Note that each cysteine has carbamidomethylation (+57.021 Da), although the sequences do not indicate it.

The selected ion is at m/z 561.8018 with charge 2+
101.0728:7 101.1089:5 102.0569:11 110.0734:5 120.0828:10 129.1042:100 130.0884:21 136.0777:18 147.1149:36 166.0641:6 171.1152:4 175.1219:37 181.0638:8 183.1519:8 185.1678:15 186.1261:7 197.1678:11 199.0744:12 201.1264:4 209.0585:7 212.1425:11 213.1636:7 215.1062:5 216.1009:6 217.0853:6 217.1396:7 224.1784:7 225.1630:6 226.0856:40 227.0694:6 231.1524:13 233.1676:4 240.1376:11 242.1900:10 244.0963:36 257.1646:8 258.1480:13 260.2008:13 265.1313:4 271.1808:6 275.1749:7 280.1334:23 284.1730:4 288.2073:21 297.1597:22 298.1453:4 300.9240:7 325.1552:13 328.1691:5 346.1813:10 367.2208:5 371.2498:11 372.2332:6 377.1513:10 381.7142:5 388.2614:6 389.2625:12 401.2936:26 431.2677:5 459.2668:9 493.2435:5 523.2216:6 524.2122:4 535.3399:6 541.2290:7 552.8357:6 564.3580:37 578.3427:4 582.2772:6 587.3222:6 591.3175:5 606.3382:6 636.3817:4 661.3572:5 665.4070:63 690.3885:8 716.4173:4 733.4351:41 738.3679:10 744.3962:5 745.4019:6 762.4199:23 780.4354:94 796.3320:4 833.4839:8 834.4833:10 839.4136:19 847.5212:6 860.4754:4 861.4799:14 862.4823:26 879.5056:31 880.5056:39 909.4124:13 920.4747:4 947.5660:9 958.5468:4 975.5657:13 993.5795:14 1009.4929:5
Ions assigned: {"780.44": "y6", "665.41": "y5", "226.09": "b2-H2O", "564.36": "y4", "175.12": "y1", "244.10": "b2", "879.51": "y7", "862.48": "y7-NH3", "401.29": "y3", "762.42": "y6-H2O", "288.21": "y2", "136.08": "Imm-Y", "325.16": "b3-H2O", "102.06": "a1", "541.23": "b5-H2O", "227.07": "b2-NH3", "216.10": "a2", "271.18": "y2-NH3", "381.71": "y6-H2O²⁺"}
Proposed peptide: ENVDTYLLR 99%
Modifications: none | Chemical formula: C49H79N13O17 | Calculated monoisotopic mass: 1121.5717 Da | Share of listed intensity explained: 38% | Order not shown by the fragments: E1-N2

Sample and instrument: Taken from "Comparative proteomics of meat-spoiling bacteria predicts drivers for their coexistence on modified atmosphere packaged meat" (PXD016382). Conditions of this sample: material: bacterial cells; medium: meat simulation medium; time: exponential growth phase. Protease used: trypsin. Instrument: Q Exactive HF-X; fragmentation: HCD.